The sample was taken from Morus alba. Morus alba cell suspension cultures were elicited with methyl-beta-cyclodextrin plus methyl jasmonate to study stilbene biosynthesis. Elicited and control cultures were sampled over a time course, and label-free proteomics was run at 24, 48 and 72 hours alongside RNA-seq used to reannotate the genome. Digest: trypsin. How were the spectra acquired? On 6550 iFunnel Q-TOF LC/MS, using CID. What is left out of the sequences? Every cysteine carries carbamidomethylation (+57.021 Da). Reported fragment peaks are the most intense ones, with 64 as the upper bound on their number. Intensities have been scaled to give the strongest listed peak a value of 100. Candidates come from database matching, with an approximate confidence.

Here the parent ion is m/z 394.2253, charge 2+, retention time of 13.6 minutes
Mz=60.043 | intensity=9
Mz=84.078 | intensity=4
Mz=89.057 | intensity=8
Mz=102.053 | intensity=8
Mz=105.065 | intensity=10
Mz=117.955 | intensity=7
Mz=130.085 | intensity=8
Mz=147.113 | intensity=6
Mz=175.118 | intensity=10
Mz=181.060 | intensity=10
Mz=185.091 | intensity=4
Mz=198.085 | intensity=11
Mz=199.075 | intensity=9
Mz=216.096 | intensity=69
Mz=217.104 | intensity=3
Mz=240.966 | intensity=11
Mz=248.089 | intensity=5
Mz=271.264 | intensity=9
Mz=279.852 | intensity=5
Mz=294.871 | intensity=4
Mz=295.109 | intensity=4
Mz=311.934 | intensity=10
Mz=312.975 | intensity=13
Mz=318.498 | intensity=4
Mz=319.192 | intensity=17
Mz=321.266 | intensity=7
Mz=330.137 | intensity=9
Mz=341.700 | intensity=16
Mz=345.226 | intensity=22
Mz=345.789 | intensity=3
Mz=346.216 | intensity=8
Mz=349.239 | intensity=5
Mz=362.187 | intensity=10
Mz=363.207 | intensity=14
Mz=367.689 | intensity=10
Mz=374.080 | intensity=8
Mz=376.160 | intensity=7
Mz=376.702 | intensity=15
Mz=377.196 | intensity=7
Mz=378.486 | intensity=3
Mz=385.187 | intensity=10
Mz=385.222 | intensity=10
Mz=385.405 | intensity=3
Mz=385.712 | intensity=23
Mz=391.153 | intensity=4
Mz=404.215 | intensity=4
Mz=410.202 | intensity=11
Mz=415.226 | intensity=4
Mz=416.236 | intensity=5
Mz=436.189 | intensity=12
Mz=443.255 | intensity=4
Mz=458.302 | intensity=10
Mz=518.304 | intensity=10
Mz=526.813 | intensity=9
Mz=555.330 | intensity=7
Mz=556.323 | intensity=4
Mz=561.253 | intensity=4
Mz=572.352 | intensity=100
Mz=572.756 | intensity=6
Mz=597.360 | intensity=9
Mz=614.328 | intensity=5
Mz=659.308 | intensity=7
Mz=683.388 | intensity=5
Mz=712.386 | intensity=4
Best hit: SQNLAVR (80%)
Precursor neutral mass: 786.436 Da
Identified fragments: a1 60.043, y1 175.118, b2-H2O 198.085, b2-NH3 199.075, b2 216.096, b3 330.137, y3 345.226, prec-H2O 2+ 385.222, prec-NH3 2+ 385.712, y4 458.302, y5-NH3 555.330, y5 572.352, y6-NH3 683.388